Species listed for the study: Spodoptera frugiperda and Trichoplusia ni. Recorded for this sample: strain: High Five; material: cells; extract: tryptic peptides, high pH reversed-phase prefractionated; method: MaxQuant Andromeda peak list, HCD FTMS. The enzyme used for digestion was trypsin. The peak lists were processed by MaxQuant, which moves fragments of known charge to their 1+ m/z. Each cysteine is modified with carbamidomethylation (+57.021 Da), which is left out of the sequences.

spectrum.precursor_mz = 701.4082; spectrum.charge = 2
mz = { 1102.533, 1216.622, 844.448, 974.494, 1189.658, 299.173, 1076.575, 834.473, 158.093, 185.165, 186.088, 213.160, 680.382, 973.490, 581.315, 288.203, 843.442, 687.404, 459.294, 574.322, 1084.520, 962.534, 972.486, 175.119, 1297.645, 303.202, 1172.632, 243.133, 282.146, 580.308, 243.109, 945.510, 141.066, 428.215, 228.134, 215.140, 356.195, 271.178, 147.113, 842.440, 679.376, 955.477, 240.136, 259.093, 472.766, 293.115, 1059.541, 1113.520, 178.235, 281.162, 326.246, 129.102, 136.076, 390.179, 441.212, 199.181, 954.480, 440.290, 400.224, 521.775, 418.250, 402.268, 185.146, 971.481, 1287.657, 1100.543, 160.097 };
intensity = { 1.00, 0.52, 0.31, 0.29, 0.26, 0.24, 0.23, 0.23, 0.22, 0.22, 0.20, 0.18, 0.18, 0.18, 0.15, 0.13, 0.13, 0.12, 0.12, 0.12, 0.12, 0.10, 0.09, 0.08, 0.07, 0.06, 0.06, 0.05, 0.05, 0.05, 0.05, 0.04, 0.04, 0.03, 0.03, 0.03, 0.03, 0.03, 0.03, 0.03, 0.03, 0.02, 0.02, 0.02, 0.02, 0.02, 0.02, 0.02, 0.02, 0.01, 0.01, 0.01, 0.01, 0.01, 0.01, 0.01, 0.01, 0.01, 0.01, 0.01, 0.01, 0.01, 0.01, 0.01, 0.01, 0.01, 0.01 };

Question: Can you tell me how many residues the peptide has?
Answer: Number of residues: 13.

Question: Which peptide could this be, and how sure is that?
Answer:
- VILNQFIN[Deamidated]GVGVK (confident)

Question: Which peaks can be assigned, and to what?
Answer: 129.10 y1-H2O, 147.11 y1, 185.17 a2, 213.16 b2, 303.20 y3, 326.25 b3, 356.20 int. LNQ, 390.18 int. NQF, 402.27 y4, 440.29 b4, 459.29 y5, 574.32 y6, 687.40 y7, 834.47 y8, 945.51 y9-NH3, 962.53 y9, 1059.54 y10-NH3, 1076.58 y10, 1172.63 y11-NH3, 1189.66 y11

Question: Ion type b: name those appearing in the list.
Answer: b2, b3 and b4.